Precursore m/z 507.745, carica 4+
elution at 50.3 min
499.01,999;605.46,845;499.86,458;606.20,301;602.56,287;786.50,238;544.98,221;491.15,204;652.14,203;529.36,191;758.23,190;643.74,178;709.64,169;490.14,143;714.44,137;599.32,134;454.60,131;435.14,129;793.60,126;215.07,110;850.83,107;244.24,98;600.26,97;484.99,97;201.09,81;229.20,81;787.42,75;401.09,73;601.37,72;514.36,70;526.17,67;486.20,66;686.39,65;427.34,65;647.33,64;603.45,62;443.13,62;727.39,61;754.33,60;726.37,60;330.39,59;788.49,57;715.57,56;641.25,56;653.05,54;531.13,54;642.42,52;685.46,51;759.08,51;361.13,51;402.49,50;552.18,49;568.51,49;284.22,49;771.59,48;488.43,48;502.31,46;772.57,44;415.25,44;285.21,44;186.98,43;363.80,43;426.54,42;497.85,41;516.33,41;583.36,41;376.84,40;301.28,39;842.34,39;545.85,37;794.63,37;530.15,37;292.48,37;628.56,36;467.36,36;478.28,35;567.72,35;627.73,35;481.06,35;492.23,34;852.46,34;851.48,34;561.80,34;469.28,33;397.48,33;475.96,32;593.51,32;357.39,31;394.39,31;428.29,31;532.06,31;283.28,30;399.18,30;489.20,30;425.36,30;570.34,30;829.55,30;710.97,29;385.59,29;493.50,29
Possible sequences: {"AITDLSLQETSADEMTFR": "90%"}
Modified residues: none | Formula: C85H138N22O33S | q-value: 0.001 | Taxon: Homo sapiens
Ion assignments:
- y7^2, 435.14
- b5, 514.36
- y9^2, 529.36
- b7 or y12^2, 714.44
- y13^2, 758.23

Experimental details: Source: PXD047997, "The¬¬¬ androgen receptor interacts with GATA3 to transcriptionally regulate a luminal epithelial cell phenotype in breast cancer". organism=Homo sapiens. Experimental condition: material: breast cancer cell line chromatin; extract: chromatin immunoprecipitation (RIME). Enzyme: trypsin. Run on LTQ Orbitrap Velos, fragmented with CID. Fragments were measured at unit resolution, so match them within 0.5 m/z.